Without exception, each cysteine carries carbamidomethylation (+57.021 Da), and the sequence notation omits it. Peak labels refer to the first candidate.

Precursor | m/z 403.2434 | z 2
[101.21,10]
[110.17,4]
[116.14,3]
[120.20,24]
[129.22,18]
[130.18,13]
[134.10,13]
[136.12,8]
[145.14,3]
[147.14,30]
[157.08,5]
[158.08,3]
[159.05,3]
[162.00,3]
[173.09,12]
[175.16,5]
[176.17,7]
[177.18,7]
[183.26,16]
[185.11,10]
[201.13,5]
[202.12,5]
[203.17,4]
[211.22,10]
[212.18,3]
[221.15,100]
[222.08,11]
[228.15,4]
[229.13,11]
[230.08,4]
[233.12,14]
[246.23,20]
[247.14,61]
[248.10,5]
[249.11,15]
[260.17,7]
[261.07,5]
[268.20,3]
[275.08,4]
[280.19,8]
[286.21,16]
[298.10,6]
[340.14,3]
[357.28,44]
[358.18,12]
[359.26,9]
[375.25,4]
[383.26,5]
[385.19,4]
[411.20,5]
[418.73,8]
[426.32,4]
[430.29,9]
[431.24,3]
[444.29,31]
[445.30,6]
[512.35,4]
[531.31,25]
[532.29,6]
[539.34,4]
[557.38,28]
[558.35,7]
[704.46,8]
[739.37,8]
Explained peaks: none made
Putative peptide: unidentified

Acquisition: Sample from Homo sapiens. Recorded for this sample: material: cervical cytology cells (ThinPrep liquid-based sample); method: Orbitrap Fusion, DDA. Proteins were subjected to digestion with trypsin. Fragment masses are of low resolution, good to about 0.5 m/z.